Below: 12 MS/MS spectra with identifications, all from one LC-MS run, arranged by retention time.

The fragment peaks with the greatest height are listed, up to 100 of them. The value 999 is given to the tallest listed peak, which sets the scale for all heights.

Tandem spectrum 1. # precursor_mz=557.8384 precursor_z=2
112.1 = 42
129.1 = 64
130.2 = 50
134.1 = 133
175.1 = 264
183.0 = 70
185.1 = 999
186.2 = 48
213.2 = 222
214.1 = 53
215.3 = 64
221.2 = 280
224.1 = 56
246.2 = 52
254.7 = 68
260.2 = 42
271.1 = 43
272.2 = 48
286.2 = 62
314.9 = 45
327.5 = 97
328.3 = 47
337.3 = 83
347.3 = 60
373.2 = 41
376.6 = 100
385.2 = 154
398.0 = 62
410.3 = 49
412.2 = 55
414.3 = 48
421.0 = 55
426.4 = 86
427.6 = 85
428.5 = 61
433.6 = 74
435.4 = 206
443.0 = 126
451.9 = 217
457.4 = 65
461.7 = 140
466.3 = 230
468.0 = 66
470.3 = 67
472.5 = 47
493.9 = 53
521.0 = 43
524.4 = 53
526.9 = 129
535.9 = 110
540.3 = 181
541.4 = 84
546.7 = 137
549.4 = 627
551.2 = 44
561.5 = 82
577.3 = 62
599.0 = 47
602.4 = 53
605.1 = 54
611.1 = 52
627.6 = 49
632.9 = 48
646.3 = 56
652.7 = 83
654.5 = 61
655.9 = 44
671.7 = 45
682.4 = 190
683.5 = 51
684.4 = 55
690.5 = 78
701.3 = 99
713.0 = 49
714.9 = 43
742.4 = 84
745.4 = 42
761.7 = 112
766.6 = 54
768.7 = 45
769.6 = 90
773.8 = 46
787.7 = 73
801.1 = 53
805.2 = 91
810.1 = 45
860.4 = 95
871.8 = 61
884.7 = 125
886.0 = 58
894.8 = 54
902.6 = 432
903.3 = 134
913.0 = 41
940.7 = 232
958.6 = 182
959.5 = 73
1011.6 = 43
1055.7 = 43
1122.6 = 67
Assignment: RSAILINTAR, probability 99%
Elemental formula: C47H87N17O14
Calculated monoisotopic mass: 1113.6618 Da
Mass error: +0.4 ppm
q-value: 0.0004
What each peak is:
  175.1 y1
  246.2 y2
  347.3 y3
  410.3 b4-H2O
  435.4 b8^2
  524.4 b5-NH3
  654.5 b6
  768.7 b7
  940.7 b9
  958.6 y9
  959.5 y9 isotope

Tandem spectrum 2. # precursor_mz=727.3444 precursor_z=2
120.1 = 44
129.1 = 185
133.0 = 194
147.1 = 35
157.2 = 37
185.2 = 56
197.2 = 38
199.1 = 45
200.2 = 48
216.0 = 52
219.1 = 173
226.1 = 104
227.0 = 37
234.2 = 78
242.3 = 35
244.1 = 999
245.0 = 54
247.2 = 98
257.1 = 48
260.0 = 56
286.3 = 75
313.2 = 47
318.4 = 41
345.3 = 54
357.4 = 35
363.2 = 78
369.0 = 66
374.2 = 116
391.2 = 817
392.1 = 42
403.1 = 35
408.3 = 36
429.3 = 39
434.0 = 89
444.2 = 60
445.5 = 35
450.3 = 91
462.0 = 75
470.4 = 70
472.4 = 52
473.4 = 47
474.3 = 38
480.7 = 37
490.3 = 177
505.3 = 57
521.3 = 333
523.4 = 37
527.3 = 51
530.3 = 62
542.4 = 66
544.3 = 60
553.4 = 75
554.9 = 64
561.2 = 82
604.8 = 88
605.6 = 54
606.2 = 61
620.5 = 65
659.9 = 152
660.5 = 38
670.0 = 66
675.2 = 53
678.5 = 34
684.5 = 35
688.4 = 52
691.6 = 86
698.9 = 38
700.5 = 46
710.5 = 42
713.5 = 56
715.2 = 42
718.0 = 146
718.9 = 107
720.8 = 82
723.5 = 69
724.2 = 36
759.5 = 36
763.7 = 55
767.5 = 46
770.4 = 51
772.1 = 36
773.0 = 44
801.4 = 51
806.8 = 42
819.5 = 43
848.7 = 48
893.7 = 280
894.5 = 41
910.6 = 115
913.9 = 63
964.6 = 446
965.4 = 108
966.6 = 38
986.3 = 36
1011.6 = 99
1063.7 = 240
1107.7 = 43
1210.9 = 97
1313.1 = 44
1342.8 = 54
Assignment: DQFVASDAVASESK, probability 99%
Elemental formula: C61H96N16O25
Calculated monoisotopic mass: 1452.6733 Da
Mass error: +0.7 ppm
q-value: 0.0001
From protein: DUF3313 domain-containing protein (KEC54_18850, A0A1P8QRK5)
Residues: 42-55
What each peak is:
  120.1 immonium F
  129.1 y1-H2O
  147.1 y1
  226.1 b2-H2O
  234.2 y2
  244.1 b2
  345.3 y3-H2O
  374.2 b3-NH3
  391.2 b3
  392.1 b3 isotope
  450.3 y4
  472.4 b4-H2O
  490.3 b4
  521.3 y5
  544.3 b5-NH3
  561.2 b5
  691.6 y7
  893.7 y9
  894.5 y9 isotope
  964.6 y10
  1063.7 y11
  1210.9 y12

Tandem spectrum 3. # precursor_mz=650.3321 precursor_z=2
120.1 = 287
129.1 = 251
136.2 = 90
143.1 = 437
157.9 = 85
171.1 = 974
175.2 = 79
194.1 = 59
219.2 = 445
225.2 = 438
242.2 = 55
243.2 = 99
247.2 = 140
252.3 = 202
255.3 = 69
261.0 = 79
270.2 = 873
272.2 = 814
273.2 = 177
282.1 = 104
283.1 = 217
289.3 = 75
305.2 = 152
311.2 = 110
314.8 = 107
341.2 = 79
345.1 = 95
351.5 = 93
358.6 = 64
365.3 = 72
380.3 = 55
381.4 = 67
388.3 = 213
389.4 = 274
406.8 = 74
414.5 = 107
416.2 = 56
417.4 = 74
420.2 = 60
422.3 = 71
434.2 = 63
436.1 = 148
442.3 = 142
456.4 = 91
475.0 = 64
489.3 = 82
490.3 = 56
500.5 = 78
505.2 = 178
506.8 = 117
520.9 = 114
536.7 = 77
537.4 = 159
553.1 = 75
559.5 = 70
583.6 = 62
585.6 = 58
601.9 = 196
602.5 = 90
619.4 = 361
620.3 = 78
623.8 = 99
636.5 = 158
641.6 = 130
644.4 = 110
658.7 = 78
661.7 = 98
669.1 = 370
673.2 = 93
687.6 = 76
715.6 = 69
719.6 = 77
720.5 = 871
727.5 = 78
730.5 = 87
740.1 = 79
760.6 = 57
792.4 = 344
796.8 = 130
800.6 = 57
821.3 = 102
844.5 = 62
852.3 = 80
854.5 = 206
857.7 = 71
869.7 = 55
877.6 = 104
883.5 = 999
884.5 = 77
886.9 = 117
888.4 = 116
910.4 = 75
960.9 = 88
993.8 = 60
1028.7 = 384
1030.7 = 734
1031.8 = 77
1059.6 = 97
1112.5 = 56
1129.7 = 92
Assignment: GLVFYTNAESAK, probability 99%
Elemental formula: C59H90N14O19
Calculated monoisotopic mass: 1298.6507 Da
Mass error: -0.8 ppm
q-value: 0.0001
From protein: Pyridoxine/pyridoxamine 5'-phosphate oxidase (pdxH, A0AAX3WD49)
Residues: 74-85
What each peak is:
  120.1 immonium F
  136.2 immonium Y
  143.1 a2
  171.1 b2
  242.2 a3
  252.3 b3-H2O
  270.2 b3
  305.2 y3
  389.4 a4
  416.2 y4-H2O
  434.2 y4
  442.3 y8^2
  505.2 y5
  619.4 y6
  620.3 y6 isotope
  641.6 precursor-H2O^2
  720.5 y7
  883.5 y8
  884.5 y8 isotope
  1030.7 y9
  1031.8 y9 isotope
  1112.5 y10-NH3
  1129.7 y10

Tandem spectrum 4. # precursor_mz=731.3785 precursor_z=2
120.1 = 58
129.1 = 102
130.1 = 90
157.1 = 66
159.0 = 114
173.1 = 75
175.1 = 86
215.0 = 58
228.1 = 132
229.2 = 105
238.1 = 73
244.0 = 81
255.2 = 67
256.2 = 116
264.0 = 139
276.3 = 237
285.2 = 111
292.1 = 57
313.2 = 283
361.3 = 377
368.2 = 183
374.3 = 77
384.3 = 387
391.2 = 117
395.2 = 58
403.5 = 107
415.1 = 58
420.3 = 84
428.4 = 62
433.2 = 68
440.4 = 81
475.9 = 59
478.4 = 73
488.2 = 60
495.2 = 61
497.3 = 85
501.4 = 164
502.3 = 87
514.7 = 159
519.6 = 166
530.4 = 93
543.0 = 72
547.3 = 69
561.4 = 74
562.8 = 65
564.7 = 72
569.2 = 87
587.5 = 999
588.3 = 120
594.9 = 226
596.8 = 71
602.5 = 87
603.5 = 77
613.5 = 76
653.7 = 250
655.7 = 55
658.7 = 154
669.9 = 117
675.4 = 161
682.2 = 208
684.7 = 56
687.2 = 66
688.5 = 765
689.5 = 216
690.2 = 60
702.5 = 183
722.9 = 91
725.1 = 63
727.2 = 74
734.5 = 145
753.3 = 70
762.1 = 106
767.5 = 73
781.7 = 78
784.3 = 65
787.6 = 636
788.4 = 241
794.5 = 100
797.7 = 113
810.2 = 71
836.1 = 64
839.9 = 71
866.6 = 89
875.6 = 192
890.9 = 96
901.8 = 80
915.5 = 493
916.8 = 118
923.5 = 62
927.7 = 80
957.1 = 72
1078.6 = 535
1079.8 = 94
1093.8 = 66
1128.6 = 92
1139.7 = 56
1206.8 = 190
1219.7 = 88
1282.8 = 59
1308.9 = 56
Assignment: VGVQYQVTPEWR, probability 99%
Elemental formula: C67H100N18O19
Calculated monoisotopic mass: 1460.7412 Da
Mass error: +0.8 ppm
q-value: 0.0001
What each peak is:
  129.1 a2
  159.0 immonium W
  175.1 y1
  228.1 a3
  238.1 b3-H2O
  256.2 b3
  361.3 y2
  384.3 b4
  530.4 b5-NH3
  547.3 b5
  587.5 y4
  653.7 y10^2
  675.4 b6
  682.2 y11^2
  688.5 y5
  689.5 y5 isotope
  787.6 y6
  788.4 y6 isotope
  875.6 b8
  915.5 y7
  1078.6 y8
  1079.8 y8 isotope
  1206.8 y9

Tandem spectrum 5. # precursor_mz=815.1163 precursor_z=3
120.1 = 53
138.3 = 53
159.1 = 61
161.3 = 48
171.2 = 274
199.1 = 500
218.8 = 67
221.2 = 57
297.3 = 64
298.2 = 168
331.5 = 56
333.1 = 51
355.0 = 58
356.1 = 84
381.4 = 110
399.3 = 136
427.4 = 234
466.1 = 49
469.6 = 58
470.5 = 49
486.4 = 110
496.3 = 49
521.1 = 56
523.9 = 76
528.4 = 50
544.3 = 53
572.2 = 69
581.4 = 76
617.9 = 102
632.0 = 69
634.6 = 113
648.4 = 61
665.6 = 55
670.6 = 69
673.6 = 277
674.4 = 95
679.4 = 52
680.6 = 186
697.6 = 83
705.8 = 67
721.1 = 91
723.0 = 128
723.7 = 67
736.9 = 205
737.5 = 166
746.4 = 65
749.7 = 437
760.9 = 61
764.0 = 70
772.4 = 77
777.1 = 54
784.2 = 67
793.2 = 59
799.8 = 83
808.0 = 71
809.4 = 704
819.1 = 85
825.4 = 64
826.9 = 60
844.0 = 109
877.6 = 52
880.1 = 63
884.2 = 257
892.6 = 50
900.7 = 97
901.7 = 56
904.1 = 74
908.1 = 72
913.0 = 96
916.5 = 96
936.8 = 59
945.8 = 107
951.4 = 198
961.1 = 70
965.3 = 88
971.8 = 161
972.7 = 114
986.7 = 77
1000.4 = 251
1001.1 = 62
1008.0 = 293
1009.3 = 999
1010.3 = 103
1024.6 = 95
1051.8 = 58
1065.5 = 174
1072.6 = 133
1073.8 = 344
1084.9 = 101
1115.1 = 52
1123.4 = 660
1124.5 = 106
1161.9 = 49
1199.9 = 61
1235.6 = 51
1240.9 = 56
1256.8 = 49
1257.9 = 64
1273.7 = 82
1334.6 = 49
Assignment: VVVEPPRDASHGDLATNAALVLAK, probability 99%
Elemental formula: C107H179N31O34
Calculated monoisotopic mass: 2442.3231 Da
Mass error: +1.6 ppm
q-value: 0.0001
From protein: Arginine--tRNA ligase (argS, A9W7L3)
Residues: 33-56
What each peak is:
  171.2 a2
  199.1 b2
  298.2 b3
  399.3 a4
  427.4 b4
  486.4 y10^2
  634.6 b19^3
  680.6 b13^2
  697.6 y14^2
  736.9 b14^2
  809.4 precursor-H2O^3
  880.1 b17^2
  892.6 b8
  900.7 y9
  901.7 y9 isotope
  951.4 b19^2 or y19-H2O^2
  971.8 y10
  972.7 y10 isotope
  1008.0 b20^2
  1009.3 y20^2
  1073.8 y21^2
  1084.9 y11
  1123.4 y22^2
  1199.9 y12
  1256.8 y13

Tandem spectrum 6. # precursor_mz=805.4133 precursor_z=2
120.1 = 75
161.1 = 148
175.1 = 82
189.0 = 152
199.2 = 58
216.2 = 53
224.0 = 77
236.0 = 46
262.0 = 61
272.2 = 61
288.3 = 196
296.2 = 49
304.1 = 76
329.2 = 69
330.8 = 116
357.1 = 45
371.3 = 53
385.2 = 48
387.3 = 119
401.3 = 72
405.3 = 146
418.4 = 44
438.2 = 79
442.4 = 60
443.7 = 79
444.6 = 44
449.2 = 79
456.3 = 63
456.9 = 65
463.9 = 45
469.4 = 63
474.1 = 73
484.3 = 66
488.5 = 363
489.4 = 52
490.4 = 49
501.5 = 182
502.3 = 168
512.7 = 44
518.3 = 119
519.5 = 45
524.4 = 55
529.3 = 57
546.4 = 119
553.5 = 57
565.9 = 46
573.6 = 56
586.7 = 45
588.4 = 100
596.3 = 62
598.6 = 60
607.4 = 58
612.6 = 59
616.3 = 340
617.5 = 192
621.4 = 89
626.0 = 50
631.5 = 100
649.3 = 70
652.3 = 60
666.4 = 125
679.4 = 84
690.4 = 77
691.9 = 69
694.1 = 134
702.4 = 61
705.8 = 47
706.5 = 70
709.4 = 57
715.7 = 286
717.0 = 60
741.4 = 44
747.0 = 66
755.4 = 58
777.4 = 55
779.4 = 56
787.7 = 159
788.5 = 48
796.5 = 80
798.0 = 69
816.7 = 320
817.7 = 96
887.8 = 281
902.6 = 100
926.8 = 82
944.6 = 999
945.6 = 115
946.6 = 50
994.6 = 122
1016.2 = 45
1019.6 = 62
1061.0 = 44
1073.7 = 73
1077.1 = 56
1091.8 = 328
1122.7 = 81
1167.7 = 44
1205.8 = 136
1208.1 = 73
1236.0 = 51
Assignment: TSTDNFGATVQTVIR, probability 99%
Elemental formula: C68H112N20O25
Calculated monoisotopic mass: 1608.8107 Da
Mass error: +0.8 ppm
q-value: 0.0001
What each peak is:
  120.1 immonium F
  161.1 a2
  175.1 y1
  189.0 b2
  272.2 b3-H2O
  288.3 y2
  387.3 y3 or b4-H2O
  405.3 b4
  488.5 y4
  489.4 y4 isotope
  546.4 y10^2
  598.6 y5-H2O
  616.3 y5
  649.3 b6-NH3
  666.4 b6
  706.5 b7-NH3
  715.7 y6
  777.4 b8-NH3
  796.5 precursor-H2O^2
  816.7 y7
  817.7 y7 isotope
  887.8 y8
  926.8 y9-H2O
  944.6 y9
  945.6 y9 isotope
  994.6 b10
  1073.7 y10-H2O
  1091.8 y10
  1122.7 b11
  1205.8 y11

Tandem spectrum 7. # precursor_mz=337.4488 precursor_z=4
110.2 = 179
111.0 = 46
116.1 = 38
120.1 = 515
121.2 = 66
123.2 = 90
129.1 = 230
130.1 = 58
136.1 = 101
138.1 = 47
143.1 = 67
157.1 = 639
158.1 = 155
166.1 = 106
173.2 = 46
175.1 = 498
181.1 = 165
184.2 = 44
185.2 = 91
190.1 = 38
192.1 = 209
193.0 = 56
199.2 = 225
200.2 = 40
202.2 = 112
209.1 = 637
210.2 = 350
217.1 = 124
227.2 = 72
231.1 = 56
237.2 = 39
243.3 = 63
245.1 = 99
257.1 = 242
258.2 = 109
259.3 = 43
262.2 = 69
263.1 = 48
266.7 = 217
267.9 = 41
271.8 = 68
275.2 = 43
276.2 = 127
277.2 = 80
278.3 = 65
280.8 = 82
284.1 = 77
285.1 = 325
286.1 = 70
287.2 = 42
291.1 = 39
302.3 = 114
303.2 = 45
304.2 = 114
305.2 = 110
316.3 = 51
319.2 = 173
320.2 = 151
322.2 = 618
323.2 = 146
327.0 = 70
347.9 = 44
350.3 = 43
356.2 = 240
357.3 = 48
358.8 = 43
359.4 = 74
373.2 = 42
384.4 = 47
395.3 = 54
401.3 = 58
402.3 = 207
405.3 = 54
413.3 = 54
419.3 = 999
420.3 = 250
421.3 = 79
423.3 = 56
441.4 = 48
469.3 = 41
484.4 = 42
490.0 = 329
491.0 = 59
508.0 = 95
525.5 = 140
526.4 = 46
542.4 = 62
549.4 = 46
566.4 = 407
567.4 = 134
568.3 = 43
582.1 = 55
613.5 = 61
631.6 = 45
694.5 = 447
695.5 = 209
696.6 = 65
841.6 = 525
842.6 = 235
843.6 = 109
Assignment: ALLAHFKFPFR, probability 99%
Elemental formula: C68H99N17O12
Calculated monoisotopic mass: 1345.7659 Da
Mass error: +0.1 ppm
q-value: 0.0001
From protein: Large ribosomal subunit protein uL5 (rplE, A0A1S1P4W9)
Residues: 177-187
What each peak is:
  110.2 immonium H
  120.1 immonium F
  157.1 a2 or y1-H2O
  175.1 y1
  185.2 b2
  304.2 y2-H2O
  322.2 y2
  402.3 y3-NH3
  419.3 y3
  420.3 y3 isotope
  490.0 y7^2
  525.5 y8^2
  566.4 y4
  567.4 y4 isotope
  694.5 y5
  695.5 y5 isotope
  841.6 y6
  842.6 y6 isotope

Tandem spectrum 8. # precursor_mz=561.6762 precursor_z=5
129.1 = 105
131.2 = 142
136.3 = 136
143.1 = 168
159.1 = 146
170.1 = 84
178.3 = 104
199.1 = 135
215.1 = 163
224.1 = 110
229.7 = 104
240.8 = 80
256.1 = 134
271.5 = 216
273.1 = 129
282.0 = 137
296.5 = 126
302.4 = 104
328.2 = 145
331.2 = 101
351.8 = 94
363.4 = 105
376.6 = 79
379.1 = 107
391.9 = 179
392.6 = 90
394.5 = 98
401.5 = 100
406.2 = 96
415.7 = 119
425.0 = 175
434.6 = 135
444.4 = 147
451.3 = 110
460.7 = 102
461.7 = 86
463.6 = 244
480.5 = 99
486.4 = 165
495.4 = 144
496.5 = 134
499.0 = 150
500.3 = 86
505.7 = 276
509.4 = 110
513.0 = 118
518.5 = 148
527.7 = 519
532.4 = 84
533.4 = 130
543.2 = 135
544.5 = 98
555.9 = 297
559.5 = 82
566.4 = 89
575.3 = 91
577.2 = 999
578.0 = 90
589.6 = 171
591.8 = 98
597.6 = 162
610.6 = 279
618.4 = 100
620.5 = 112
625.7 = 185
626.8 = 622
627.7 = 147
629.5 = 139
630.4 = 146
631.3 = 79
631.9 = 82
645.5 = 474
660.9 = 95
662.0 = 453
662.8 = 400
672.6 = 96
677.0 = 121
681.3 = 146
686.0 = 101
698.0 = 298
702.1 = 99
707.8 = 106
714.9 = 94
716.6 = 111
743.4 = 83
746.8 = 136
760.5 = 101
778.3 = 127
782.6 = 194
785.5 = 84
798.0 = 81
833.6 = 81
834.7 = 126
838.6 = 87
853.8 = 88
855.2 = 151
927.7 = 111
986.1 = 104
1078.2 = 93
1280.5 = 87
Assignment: SAGGMEDMKGDMGGSAAVVGTLHALASRK, probability 99%
Elemental formula: C114H194N36O40S3
Calculated monoisotopic mass: 2803.3415 Da
Mass error: +1.1 ppm
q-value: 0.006
From protein: Probable cytosol aminopeptidase (pepA, A9VXD6)
Residues: 276-304
What each peak is:
  129.1 y1-H2O
  131.2 a2
  159.1 b2
  273.1 b4
  527.7 y10^2
  577.2 y11^2
  626.8 y12^2
  645.5 y6
  662.0 y13^2
  782.6 y7
  798.0 y17^2

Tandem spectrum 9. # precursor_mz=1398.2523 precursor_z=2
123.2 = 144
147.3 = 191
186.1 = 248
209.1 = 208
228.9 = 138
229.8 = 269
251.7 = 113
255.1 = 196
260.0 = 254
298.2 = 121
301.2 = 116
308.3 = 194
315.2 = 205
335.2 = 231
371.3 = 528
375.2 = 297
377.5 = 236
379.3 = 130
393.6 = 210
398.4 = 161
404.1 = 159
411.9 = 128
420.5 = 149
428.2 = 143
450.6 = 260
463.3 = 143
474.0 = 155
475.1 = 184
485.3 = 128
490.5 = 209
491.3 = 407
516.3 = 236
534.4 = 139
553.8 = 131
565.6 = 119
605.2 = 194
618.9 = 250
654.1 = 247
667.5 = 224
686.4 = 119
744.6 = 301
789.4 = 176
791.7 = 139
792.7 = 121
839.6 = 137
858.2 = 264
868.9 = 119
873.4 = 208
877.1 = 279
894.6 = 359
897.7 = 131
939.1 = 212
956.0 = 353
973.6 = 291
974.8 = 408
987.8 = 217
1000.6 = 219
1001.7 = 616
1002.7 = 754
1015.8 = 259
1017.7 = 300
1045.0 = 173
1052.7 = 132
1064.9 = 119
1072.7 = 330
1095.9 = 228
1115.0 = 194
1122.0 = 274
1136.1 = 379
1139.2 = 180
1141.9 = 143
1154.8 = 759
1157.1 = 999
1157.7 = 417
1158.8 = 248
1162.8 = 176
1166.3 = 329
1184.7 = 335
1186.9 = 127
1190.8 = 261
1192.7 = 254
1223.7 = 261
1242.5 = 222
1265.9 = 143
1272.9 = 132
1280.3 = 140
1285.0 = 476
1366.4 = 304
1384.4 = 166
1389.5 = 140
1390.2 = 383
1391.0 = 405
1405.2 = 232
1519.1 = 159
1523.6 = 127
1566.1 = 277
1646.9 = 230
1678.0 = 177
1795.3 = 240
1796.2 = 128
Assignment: VEAALPAHAIFASNTSTLPISGLAQTSK, probability 90%
Elemental formula: C124H203N33O40
Calculated monoisotopic mass: 2794.4865 Da
Mass error: +1.3 ppm
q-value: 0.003
What each peak is:
  147.3 y1
  335.2 y3
  371.3 b4
  463.3 y4
  516.3 y5-H2O
  534.4 y5
  686.4 y7-H2O
  789.4 b8
  973.6 b10
  1001.7 y10
  1072.7 y21^2
  1115.0 y11
  1157.1 y23^2
  1389.5 precursor-H2O^2
  1390.2 precursor-NH3^2

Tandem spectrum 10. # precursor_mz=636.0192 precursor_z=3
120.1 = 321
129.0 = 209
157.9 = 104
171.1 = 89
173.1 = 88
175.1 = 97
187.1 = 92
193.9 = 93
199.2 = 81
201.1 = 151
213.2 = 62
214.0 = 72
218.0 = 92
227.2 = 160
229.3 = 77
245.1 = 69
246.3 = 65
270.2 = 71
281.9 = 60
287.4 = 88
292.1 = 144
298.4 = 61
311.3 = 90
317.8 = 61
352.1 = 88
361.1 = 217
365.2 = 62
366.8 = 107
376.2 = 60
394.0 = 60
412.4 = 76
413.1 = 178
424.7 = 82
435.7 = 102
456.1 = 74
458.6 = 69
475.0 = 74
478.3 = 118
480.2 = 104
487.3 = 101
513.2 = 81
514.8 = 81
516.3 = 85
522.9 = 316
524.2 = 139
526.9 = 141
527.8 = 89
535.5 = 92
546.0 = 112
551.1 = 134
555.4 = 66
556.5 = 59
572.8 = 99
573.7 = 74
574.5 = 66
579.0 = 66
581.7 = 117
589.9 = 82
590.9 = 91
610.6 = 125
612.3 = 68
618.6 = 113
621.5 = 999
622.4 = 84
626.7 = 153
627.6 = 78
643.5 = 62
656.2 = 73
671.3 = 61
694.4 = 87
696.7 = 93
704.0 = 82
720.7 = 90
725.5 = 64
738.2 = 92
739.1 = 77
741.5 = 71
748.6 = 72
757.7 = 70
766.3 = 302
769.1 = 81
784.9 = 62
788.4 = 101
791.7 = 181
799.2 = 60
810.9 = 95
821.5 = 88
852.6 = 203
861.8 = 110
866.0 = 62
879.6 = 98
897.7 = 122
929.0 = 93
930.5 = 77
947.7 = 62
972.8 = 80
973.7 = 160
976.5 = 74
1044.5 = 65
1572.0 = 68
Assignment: LIAEQGATIFAAVPSVYR, probability 99%
Elemental formula: C88H140N22O25
Calculated monoisotopic mass: 1905.0360 Da
Mass error: -0.1 ppm
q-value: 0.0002
What each peak is:
  120.1 immonium F
  175.1 y1
  199.2 a2
  227.2 b2
  298.4 b3
  311.3 y5^2
  361.1 y6^2
  522.9 b10^2
  524.2 y4
  555.4 b5
  621.5 y5
  622.4 y5 isotope
  643.5 b13^2
  720.7 y6
  791.7 y7
  879.6 b9-H2O
  897.7 b9
  1044.5 b10

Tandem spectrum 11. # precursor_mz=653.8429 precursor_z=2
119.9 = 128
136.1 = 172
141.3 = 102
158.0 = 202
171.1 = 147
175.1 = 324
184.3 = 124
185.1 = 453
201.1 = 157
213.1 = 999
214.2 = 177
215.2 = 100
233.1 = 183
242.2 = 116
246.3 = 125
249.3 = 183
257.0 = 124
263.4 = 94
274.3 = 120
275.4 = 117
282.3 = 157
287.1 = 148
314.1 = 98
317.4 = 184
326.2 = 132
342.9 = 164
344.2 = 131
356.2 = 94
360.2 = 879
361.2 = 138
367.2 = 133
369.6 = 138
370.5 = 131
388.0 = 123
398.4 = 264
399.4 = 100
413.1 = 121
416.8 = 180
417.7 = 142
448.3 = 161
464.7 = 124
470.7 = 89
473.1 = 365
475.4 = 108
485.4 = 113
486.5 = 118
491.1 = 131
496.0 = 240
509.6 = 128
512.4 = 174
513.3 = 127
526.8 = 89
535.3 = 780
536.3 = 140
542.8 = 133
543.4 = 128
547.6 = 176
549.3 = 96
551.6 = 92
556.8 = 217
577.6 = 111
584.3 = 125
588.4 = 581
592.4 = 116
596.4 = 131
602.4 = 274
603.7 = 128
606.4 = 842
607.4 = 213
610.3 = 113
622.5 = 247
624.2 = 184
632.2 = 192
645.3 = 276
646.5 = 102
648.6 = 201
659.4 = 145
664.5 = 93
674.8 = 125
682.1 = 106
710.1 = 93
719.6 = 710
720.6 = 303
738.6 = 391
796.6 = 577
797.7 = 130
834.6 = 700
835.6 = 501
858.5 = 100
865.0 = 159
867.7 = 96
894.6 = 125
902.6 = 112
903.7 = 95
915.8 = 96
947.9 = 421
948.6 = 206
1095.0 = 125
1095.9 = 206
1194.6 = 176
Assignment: PDFLDLAFAAAR, probability 99%
Elemental formula: C61H91N15O17
Calculated monoisotopic mass: 1305.6717 Da
Mass error: -0.4 ppm
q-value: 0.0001
From protein: tRNA-specific adenosine deaminase (tadA, A0AAX3WEW2)
Residues: 2-13
What each peak is:
  175.1 y1
  185.1 a2
  213.1 b2
  246.3 y2
  317.4 y3
  360.2 b3
  361.2 b3 isotope
  473.1 b4
  535.3 y5
  536.3 y5 isotope
  588.4 b5
  606.4 y6
  607.4 y6 isotope
  719.6 y7
  720.6 y7 isotope
  834.6 y8
  947.9 y9

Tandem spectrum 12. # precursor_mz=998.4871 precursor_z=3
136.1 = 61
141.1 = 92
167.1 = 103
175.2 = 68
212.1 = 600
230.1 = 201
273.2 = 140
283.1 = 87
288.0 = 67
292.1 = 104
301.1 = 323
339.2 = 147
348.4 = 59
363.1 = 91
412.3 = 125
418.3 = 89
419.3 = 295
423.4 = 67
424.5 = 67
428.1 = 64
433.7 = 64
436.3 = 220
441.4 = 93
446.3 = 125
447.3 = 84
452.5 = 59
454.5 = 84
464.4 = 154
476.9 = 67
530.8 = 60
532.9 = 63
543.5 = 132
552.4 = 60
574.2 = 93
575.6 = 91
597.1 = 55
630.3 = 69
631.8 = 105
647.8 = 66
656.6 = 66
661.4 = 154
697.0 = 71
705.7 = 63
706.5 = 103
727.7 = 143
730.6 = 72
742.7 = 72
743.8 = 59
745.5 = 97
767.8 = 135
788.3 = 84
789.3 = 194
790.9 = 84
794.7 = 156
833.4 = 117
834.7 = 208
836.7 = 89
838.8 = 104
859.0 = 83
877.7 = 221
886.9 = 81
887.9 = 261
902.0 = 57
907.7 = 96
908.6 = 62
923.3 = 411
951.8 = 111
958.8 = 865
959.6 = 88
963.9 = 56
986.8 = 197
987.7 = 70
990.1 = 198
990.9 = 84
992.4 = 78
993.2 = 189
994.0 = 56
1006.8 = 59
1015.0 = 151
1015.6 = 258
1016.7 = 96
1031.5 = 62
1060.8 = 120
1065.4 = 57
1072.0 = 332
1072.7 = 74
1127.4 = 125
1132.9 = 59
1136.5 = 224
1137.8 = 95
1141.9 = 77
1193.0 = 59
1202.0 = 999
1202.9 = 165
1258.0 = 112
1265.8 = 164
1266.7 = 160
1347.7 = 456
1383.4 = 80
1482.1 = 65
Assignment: GTAAYQMELLAASVFEHALLSEGNGNGSR, probability 99%
Elemental formula: C128H201N37O44S
Calculated monoisotopic mass: 2992.4349 Da
Mass error: +1.5 ppm
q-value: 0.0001
From protein: Phosphoenolpyruvate carboxylase (ppc, A0A1S1P929)
Residues: 660-688
What each peak is:
  136.1 immonium Y
  141.1 b2-H2O
  175.2 y1
  212.1 b3-H2O
  230.1 b3
  273.2 a4
  283.1 b4-H2O
  301.1 b4
  446.3 b5-H2O
  464.4 b5
  552.4 y11^2
  574.2 b6-H2O
  656.6 y13^2
  661.4 y7
  794.7 y15^2
  877.7 y9
  887.9 y17^2
  923.3 y18^2
  958.8 y19^2
  1015.0 y20^2
  1072.0 y21^2
  1136.5 y22^2
  1202.0 y23^2
  1265.8 y24^2

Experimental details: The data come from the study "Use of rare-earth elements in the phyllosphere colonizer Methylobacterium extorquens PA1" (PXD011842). Organism(s): Methylorubrum extorquens PA1. The sample: strain: PA1; material: bacterial cells. Proteolytic enzyme: trypsin. For these measurements the instrument was Orbitrap Fusion and fragmentation was done by HCD. Fragment m/z values are accurate only to about 0.5.